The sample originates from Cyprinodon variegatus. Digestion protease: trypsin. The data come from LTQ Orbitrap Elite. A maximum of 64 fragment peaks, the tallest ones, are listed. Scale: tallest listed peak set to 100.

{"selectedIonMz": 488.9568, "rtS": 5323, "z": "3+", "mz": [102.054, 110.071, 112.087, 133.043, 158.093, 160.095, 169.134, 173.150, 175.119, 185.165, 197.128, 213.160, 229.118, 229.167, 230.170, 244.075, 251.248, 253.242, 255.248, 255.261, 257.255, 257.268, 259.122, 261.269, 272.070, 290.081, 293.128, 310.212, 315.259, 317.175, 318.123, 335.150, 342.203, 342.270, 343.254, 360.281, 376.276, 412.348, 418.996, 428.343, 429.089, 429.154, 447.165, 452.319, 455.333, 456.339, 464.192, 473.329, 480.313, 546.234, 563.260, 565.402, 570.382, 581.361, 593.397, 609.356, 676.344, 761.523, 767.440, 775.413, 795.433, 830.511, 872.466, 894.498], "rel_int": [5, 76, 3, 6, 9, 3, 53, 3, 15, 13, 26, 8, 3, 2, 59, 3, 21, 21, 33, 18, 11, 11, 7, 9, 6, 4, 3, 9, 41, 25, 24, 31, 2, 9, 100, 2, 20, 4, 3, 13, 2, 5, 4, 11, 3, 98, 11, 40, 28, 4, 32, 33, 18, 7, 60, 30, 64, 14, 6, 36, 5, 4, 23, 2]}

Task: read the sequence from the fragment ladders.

Neutral mass 1463.849 Da (precursor m/z 488.9568, 3+).

y ladder, read from the C-terminal end, beginning with water plus a proton (19.018):
y1 175.119: +156.101 = R
y2 335.150: +160.031 = C(+57.02)
y3 464.192: +129.042 = E
y4 563.260: +99.068 = V
y5 676.344: +113.084 = L/I
y6 775.413: +99.069 = V
y7 872.466: +97.053 = P
Last y ion to whole peptide (MH+): 592.39 = residues left unassigned

b ladder, read from the N-terminal end, beginning with a proton (1.007):
b1 343.254: +342.247 = L/I with the terminal +229.16
b2 456.339: +113.085 = L/I
b3 593.397: +137.058 = H

The assignment is [TMT6plex]-ILHPVIVEC[Carbamidomethyl]R, and calculation gives its mass as 1463.849 Da. The ladders do not distinguish L from I.

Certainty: confident
Annotated peaks:
mz,ion
102.054,imm. E
110.071,imm. H
112.087,imm. R-NH3
133.043,imm. C(cam)
158.093,y_1-NH3
169.134,internal-PV-CO
175.119,y_1
185.165,internal-VI-CO
197.128,internal-PV
213.160,internal-VI
229.118,internal-VE
230.170,tag ion
272.070,internal-EC[Carbamidomethyl]-H2O
290.081,internal-EC[Carbamidomethyl]
310.212,internal-PVI
315.259,a_1
318.123,y_2-NH3
335.150,y_2
342.203,internal-IVE
343.254,b_1
428.343,a_2
447.165,y_3-NH3
456.339,b_2
464.192,y_3
546.234,y_4-NH3
563.260,y_4
565.402,a_3
593.397,b_3
676.344,y_5
775.413,y_6
872.466,y_7